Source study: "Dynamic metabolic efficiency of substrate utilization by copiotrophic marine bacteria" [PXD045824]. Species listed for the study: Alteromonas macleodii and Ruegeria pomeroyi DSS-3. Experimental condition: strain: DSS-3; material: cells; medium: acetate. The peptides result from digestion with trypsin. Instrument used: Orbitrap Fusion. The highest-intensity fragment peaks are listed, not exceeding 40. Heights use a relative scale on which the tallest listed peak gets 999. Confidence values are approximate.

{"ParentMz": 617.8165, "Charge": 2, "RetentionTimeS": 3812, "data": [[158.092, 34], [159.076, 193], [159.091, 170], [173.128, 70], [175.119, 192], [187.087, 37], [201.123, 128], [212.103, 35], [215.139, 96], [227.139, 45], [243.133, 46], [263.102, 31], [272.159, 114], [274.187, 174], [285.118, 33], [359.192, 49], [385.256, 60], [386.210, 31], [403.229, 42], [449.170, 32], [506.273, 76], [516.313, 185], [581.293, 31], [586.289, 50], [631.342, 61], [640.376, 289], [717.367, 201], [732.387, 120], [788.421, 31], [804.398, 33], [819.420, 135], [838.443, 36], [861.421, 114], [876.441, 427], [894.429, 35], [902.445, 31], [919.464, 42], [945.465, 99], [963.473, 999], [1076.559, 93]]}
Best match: SAISGSTDLEVR (0.99)
Source protein: Methionine--tRNA ligase (metG, Q5LTL1); Protein positions: 173-184; Species: Ruegeria pomeroyi; Observed mass: 1233.618 Da; Residues whose order the peaks leave open: S1-A2
Matched peaks: {"y(1)": 175.119, "y(2)": 274.187, "y(3)": 403.229, "y(4)": 516.313, "y(5)": 631.342, "y(6)": 732.387, "y(7)": 819.420, "y(8)": 876.441, "y(9)": 963.473, "y(10)": 1076.559, "b(2)": 159.076, "b(3)": 272.159, "b(4)": 359.192, "y(1)-NH3": 158.092, "y(9)-H2O": 945.465, "internal IS-CO": 173.128, "internal IS": 201.123, "internal LE-CO": 215.139, "internal LE": 243.133}